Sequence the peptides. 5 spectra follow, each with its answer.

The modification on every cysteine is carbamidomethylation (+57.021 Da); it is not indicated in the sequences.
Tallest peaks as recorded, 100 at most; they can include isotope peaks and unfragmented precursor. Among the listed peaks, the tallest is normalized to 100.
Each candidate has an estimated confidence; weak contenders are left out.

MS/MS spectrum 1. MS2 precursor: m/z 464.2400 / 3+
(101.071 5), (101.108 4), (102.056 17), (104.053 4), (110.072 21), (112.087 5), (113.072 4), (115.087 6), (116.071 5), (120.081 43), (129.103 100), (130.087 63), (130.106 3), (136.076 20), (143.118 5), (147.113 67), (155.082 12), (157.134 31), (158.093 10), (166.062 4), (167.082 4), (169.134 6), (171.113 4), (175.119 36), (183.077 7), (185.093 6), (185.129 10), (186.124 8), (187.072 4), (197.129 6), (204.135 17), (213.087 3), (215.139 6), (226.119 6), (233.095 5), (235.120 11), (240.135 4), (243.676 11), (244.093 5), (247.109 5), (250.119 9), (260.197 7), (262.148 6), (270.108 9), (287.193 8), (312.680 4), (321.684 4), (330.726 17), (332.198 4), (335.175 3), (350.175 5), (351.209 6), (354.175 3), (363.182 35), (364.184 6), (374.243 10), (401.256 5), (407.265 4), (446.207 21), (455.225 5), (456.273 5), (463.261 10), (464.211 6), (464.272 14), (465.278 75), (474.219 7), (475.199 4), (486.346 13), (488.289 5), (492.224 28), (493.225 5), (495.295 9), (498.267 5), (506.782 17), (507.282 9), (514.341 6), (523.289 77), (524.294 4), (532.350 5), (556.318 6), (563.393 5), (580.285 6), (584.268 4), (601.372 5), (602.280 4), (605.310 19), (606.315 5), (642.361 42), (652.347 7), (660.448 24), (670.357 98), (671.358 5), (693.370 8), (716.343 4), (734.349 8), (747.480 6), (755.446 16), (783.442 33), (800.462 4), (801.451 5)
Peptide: AIKNETELEGMR
ID confidence: firm, 99%
Next best: none
Precursor mass error: +4.3 ppm; Explained intensity: 18%; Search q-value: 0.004; Order not shown by the fragments: A1-I2, K3-E5, G10-M11
Fragment assignments: 101.108: imm. K; 102.056: imm. E; 104.053: imm. M; 112.087: imm. R-NH3; 157.134: a2; 158.093: y1-NH3; 175.119: y1; 185.129: b2; 363.182: y3; 364.184: y3 isotope; 474.219: y4-H2O; 475.199: y4-NH3; 492.224: y4; 493.225: y4 isotope; 556.318: b5; 605.310: y5; 606.315: y5 isotope; 716.343: y6-H2O; 734.349: y6

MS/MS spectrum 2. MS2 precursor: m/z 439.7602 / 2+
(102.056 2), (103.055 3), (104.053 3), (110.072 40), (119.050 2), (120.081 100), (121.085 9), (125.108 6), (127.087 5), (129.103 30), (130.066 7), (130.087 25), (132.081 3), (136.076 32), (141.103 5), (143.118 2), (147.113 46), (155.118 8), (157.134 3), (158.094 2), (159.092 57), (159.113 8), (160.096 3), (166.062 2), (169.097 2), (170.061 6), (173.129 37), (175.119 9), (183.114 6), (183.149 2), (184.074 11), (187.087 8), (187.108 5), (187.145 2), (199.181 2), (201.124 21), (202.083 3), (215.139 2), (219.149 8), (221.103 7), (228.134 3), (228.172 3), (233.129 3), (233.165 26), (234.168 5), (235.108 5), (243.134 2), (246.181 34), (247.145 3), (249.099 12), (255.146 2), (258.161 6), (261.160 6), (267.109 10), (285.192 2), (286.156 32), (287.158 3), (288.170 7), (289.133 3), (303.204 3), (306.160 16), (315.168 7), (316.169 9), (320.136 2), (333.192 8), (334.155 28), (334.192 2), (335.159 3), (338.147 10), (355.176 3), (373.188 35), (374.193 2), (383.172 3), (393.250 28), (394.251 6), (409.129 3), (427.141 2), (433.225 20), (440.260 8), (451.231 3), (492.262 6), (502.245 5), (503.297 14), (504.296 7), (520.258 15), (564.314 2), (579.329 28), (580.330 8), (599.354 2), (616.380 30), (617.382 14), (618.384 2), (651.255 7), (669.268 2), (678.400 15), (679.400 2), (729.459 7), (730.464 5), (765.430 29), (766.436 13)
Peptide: LSVWFVK
ID confidence: firm, 99%
Next best: none
Precursor mass error: -0.4 ppm; Explained intensity: 62%; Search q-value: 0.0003; Order not shown by the fragments: none
Fragment assignments: 120.081: imm. F; 121.085: imm. F isotope; 129.103: y1-H2O; 130.087: y1-NH3; 147.113: y1; 159.092: imm. W; 159.113: int SV-CO; 160.096: imm. W isotope; 169.097: int SV-H2O; 173.129: a2; 183.114: b2-H2O; 187.108: int SV; 201.124: b2; 219.149: int FV-CO; 228.172: y2-H2O; 246.181: y2; 247.145: int FV; 258.161: int VW-CO; 286.156: int VW; 287.158: int VW isotope; 306.160: int WF-CO; 334.155: int WF; 335.159: int WF isotope; 355.176: int SVW-H2O; 373.188: int SVW; 374.193: int SVW isotope; 393.250: y3; 394.251: y3 isotope; 433.225: int VWF; 520.258: int SVWF; 579.329: y4; 580.330: y4 isotope; 678.400: y5; 679.400: y5 isotope; 765.430: y6; 766.436: y6 isotope

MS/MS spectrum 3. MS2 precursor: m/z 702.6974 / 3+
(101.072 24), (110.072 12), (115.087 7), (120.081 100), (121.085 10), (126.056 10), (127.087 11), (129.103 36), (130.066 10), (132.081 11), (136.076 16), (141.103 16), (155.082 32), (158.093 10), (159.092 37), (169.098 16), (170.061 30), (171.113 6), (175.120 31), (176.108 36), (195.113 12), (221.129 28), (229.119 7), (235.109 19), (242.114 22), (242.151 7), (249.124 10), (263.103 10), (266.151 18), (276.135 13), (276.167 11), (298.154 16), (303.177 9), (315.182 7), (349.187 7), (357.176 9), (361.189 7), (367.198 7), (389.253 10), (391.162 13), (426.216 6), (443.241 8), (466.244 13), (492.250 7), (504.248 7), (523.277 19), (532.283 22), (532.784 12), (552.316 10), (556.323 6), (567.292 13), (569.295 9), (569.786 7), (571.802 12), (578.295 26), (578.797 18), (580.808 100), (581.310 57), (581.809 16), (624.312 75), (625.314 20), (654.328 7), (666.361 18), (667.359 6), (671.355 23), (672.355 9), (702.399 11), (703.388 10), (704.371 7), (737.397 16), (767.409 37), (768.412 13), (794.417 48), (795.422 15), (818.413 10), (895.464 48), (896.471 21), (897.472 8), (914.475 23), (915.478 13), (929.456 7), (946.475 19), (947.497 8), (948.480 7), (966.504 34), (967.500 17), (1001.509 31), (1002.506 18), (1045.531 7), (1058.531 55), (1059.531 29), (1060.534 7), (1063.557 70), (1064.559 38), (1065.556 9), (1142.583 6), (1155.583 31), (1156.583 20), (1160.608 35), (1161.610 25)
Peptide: WKGAIDFQPPATGLGTYAGR
ID confidence: firm, 99%
Next best: none
Precursor mass error: +0.4 ppm; Explained intensity: 64%; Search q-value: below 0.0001; Order not shown by the fragments: W1-K2, G3-A4, A18-G19
Fragment assignments: 101.072: imm. Q; 120.081: imm. F; 121.085: imm. F isotope; 136.076: imm. Y; 141.103: int PA-CO; 158.093: b2 2+; 159.092: imm. W; 169.098: int PA; 171.113: int GL; 175.120: y1; 195.113: int PP; 229.119: int ID; 235.109: int YA; 242.151: int GAI; 263.103: int DF; 266.151: int PPA; 276.135: int FQ; 298.154: b2-NH3; 303.177: y3; 315.182: b2; 357.176: int GAID; 367.198: int PPAT; 391.162: int DFQ; 426.216: b4-NH3; 443.241: b4; 466.244: y4; 504.248: int IDFQ; 523.277: y11-H2O 2+; 532.283: y11 2+; 532.784: y11 2+ isotope; 556.323: b5; 567.292: y5; 571.802: y12-H2O 2+; 580.808: y12 2+; 581.310: y12 2+ isotope; 581.809: y12 2+ 2nd isotope; 624.312: y6; 625.314: y6 isotope; 654.328: b6-NH3; 671.355: b6; 672.355: b6 isotope; 737.397: y7; 794.417: y8; 795.422: y8 isotope; 818.413: b7; 895.464: y9; 896.471: y9 isotope; 897.472: y9 2nd isotope; 929.456: b8-NH3; 946.475: b8; 966.504: y10; 967.500: y10 isotope; 1063.557: y11; 1064.559: y11 isotope; 1065.556: y11 2nd isotope; 1160.608: y12; 1161.610: y12 isotope

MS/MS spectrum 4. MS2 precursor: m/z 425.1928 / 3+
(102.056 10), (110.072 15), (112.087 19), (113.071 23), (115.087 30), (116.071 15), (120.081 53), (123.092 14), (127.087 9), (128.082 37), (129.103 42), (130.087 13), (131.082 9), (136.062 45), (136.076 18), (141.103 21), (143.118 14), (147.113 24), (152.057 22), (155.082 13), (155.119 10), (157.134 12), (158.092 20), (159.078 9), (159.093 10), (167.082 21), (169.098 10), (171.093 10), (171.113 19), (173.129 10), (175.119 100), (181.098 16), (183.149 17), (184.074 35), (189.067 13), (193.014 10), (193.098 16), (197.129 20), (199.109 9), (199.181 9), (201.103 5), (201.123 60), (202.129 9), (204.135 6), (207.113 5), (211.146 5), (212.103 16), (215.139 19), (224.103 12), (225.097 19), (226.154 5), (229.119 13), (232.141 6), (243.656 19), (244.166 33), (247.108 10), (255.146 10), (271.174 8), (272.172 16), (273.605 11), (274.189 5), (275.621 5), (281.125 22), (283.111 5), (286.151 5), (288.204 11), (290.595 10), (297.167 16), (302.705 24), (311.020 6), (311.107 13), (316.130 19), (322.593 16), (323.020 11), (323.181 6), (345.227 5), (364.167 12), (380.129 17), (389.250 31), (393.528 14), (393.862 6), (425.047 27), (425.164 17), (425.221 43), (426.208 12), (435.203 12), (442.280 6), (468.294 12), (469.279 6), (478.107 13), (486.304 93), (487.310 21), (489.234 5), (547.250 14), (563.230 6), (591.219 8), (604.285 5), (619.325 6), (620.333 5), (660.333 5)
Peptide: M(+15.99)YS(+79.97)PNVPTLR
ID confidence: firm, 99%
Next best: none
Precursor mass error: -0.6 ppm; Explained intensity: 25%; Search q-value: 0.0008; Order not shown by the fragments: M1-Y2, P4-V6
Fragment assignments: 112.087: imm. R-NH3; 136.076: imm. Y; 158.092: y1-NH3; 175.119: y1; 243.656: y4 2+; 247.108: b2-CH4SO; 271.174: y2-NH3; 283.111: a2; 288.204: y2; 311.107: b2; 380.129: b3-H3PO4; 389.250: y3; 468.294: y4-H2O; 469.279: y4-NH3; 478.107: b3; 486.304: y4; 487.310: y4 isotope; 591.219: b5-H3PO4

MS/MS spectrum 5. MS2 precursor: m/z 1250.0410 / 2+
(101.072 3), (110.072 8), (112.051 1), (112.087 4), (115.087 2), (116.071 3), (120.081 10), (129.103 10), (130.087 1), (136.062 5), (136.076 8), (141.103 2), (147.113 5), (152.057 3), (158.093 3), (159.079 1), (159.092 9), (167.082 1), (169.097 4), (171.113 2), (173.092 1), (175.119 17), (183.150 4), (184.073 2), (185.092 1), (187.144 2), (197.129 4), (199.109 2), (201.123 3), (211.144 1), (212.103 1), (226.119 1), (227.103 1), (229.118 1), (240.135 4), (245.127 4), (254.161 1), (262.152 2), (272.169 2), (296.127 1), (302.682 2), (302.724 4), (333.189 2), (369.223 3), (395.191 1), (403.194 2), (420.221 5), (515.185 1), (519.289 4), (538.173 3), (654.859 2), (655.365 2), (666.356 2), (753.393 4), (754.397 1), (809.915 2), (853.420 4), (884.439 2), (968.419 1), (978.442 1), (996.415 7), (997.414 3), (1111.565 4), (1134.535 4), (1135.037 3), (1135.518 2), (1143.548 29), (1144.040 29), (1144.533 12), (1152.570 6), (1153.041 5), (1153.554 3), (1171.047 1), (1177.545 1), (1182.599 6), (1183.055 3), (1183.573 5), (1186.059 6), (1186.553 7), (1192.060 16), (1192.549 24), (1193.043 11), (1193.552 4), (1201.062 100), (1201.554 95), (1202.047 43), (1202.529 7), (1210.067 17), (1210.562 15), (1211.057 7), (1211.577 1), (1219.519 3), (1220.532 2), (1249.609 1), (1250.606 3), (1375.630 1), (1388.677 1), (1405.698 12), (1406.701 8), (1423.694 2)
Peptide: DGSWSYSGRPGS(+79.97)AGGLMSFVSASR
ID confidence: firm, 98%
Next best: none
Precursor mass error: -0.5 ppm; Explained intensity: 63%; Order not shown by the fragments: D1-R9, P10-S12, G14-L16
Fragment assignments: 112.087: imm. R-NH3; 120.081: imm. F; 136.076: imm. Y; 158.093: y1-NH3; 159.092: imm. W; 171.113: int GL; 175.119: y1; 245.127: y2-NH3; 254.161: int RP; 262.152: y2; 333.189: y3; 403.194: y4-NH3; 420.221: y4; 515.185: b5-H2O; 519.289: y5; 666.356: y6; 753.393: y7; 754.397: y7 isotope; 809.915: y17-H3PO4 2+; 853.420: y18-H3PO4 2+; 884.439: y8; 968.419: a9; 996.415: b9; 997.414: b9 isotope; 1111.565: y11; 1143.548: y23-H3PO4 2+; 1144.040: y23-H3PO4 2+ isotope; 1144.533: y23-H3PO4 2+ 2nd isotope; 1182.599: y12; 1201.062: precursor-H3PO4 2+; 1201.554: precursor-H3PO4 2+ isotope; 1202.047: precursor-H3PO4 2+ 2nd isotope; 1219.519: b12-H3PO4; 1220.532: b12-H3PO4 isotope; 1405.698: y15-H3PO4; 1406.701: y15-H3PO4 isotope

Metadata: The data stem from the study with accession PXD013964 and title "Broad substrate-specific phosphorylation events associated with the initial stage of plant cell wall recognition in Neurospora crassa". The sample derives from Neurospora crassa. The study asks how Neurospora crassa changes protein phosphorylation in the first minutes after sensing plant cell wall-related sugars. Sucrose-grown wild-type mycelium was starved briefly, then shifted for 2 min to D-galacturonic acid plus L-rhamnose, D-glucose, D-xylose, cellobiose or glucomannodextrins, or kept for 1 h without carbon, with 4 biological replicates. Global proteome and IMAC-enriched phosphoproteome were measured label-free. Enzyme: trypsin. Mass spectrometer: Q Exactive.